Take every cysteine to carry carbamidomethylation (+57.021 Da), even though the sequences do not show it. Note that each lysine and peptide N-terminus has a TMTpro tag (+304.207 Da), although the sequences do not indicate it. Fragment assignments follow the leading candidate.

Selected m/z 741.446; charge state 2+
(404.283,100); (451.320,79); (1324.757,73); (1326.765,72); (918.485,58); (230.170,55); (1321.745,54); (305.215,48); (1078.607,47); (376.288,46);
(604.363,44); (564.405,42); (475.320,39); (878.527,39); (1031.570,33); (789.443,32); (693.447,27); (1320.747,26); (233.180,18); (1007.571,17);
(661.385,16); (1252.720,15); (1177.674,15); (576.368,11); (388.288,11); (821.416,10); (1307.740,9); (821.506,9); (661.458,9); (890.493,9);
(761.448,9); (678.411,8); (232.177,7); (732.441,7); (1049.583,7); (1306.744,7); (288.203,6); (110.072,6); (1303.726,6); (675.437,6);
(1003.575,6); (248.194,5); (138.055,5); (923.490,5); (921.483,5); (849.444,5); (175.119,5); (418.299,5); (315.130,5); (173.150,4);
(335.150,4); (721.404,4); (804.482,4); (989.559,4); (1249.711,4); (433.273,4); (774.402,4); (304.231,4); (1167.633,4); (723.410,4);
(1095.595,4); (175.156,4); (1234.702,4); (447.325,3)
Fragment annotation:
m/z 451.320: y1 +K
m/z 564.405: y2 +L
m/z 693.447: y3 +E
m/z 821.506: y4 +Q
m/z 878.527: y5 +G
m/z 1007.571: y6 +E
m/z 1078.607: y7 +A
m/z 404.283: b1 +V
m/z 475.320: b2 +A
m/z 604.363: b3 +E
m/z 661.385: b4 +G
m/z 789.443: b5 +Q
m/z 918.485: b6 +E
m/z 1031.570: b7 +L
m/z 675.437: y3-H2O
m/z 804.482: y4-NH3
m/z 989.559: y6-H2O
m/z 376.288: a1
m/z 447.325: a2
m/z 576.368: a3
m/z 761.448: a5
m/z 890.493: a6
m/z 1003.575: a7
m/z 732.441: p-H2O++
m/z 315.130: internal EGQ
m/z 305.215: tag ion
Match: VAEGQELK
Assignment confidence: 99%
Could also be: none in contention
Theoretical neutral mass: 1480.8746 Da
Explained intensity: 60%
Bonds covered: 7 of 7
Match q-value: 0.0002
Protein: Delta(14)-sterol reductase TM7SF2 (TM7SF2, O76062)
Order taken from the database: none

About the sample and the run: Experimental condition: organism: Homo sapiens; influenza A virus; strain: A549; material: cells; fraction: F13. Enzymatic digestion was performed using trypsin. Precursor fragmentation: HCD.